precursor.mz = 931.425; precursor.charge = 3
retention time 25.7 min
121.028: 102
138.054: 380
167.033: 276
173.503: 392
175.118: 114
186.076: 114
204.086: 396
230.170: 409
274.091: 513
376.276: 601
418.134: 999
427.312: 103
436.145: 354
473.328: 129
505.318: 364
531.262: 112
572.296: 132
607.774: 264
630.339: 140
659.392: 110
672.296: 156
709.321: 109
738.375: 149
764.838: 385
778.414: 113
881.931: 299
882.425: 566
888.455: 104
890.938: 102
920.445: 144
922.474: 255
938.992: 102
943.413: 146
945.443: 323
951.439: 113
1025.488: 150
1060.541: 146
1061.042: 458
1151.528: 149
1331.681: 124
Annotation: [(376.276, "y1"), (505.318, "y2"), (778.414, "y5"), (1151.528, "y8"), (630.339, "b3"), (945.443, "b6"), (607.774, "b9^2+"), (672.296, "b10^2+"), (764.838, "b12^2+"), (943.413, "b15^2+"), (230.170, "tag ion")]
Match: [TMT6plex]-REDEGEPGDEGQLEDEGSQ[Deamidated]EK[TMT6plex]
Match confidence: 0.95
PTMs: a TMT 6/10/11-plex tag on the N-terminus, deamidation on Q19 and a TMT 6/10/11-plex tag on K21 | Calculated monoisotopic mass: 2791.2674 Da | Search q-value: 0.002 | Neutral mass: 2791.253 Da | Residues the ladder does not order: R1-D3, E4-E6, P7-D9, G11-Q12, E14-D15, G17-Q19

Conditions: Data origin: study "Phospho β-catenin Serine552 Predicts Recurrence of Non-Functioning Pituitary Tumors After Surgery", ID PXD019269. Material from Homo sapiens was analysed. Recorded for this sample: material: pituitary tumour tissue; clinical group: non-functioning pituitary tumour; extract: TiO2 phosphopeptide enrichment; tmt channels: non-invasive/non-recurrent (126), invasive (127, 129), recurrent (130); fraction: bRPLC fraction 10. Enzymatic digestion was performed using trypsin. Setup: LTQ Orbitrap, HCD.